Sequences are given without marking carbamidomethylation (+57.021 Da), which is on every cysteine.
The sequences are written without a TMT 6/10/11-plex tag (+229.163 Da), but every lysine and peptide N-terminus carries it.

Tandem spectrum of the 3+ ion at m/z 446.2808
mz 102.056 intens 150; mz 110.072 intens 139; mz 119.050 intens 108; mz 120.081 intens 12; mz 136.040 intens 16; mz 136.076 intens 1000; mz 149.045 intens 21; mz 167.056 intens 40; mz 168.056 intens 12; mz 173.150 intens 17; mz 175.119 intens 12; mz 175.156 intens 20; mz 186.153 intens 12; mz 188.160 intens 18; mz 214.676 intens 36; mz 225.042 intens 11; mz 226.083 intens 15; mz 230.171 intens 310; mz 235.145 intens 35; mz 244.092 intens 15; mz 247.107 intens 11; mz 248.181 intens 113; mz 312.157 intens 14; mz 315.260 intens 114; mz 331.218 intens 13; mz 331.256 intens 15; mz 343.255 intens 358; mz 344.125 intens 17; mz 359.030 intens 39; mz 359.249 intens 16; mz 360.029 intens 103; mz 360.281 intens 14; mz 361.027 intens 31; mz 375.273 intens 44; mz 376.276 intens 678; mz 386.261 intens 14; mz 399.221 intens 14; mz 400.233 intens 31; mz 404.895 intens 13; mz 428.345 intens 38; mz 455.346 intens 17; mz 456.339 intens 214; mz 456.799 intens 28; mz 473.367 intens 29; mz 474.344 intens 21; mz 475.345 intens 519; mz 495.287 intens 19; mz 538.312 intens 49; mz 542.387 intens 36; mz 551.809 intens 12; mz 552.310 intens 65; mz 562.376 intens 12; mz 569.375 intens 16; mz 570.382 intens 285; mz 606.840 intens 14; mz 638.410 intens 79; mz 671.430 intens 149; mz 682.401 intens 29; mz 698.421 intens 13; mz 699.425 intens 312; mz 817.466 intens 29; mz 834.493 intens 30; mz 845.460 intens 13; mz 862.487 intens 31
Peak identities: 376.276 -> y1+ +K, 475.345 -> y2+ +V, 638.410 -> y3+ +Y, 343.255 -> b1+ +L, 456.339 -> b2+ +I, 570.382 -> b3+ +N, 699.425 -> b4+ +E, 862.487 -> b5+ +Y, 359.249 -> y1-NH3+, 682.401 -> b4-NH3+, 845.460 -> b5-NH3+, 315.260 -> a1+, 428.345 -> a2+, 542.387 -> a3+, 671.430 -> a4+, 834.493 -> a5+, 226.083 -> internal-NE-H2O, 244.092 -> internal-NE, 102.056 -> immonium E, 136.076 -> immonium Y, 230.171 -> tag ion
Matches: {"LINEYVK": 0.99}
Mass error: +2.8 ppm
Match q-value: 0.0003
Neutral mass: 1335.821 Da

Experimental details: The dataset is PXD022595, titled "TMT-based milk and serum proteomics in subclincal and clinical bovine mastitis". Organism: Bos taurus. The sample: material: serum. The peptides result from digestion with trypsin. The peptides were measured on Q Exactive.